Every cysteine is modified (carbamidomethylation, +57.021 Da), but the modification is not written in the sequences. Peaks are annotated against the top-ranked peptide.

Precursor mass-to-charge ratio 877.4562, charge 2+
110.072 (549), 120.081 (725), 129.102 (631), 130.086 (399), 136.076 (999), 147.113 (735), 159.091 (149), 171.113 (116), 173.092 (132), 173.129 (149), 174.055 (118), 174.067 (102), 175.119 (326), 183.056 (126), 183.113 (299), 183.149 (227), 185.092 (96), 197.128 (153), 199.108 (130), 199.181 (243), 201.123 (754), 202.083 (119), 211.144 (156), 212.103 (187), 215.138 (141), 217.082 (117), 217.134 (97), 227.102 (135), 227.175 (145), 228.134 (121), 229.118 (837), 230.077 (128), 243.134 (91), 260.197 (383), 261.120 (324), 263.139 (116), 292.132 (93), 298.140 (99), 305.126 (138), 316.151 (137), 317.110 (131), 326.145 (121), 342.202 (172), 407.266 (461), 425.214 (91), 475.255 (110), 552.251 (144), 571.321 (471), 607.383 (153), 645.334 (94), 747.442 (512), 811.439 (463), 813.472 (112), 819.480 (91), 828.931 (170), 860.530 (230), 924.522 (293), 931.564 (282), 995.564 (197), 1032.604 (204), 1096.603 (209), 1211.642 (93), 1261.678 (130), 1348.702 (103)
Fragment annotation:
y1 +K 147.113
y2 +L 260.197
y3 +F 407.266
y5 +SI 607.383
y7 +GM[+15.9949] 811.439
y8 +L 924.522
y9 +A 995.564
y10 +T 1096.603
y11 +D 1211.642
b2 +LD 229.118
b3 +L 342.202
y1-H2O 129.102
y1-NH3 130.086
y7-CH4SO 747.442
y8-CH4SO 860.530
y9-CH4SO 931.564
y10-CH4SO 1032.604
y12-CH4SO 1261.678
a2 201.123
int. DLS-H2O 298.140
int. DLS 316.151
int. SND 317.110
immonium F 120.081
ID: LDLSNDTALGM[+15.9949]SIFLK
Assignment confidence: 99%
Alternatives: -
Chemical formula: C77H128N18O26S; Monoisotopic mass: 1752.8968 Da; Error: +0.6 ppm; Intensity explained: 52%; Backbone bonds with an ion: 11 of 15; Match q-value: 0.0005; Observed mass: 1752.898 Da

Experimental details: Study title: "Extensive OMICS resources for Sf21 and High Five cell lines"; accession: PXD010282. The study's record names Spodoptera frugiperda and Trichoplusia ni. The sample: strain: Sf21; material: cells; extract: tryptic peptides, high pH reversed-phase prefractionated; method: MaxQuant Andromeda peak list, HCD FTMS. The peptides come from proteins digested with trypsin. Fragment m/z values are singly charged equivalents where a charge could be assigned, and as recorded otherwise.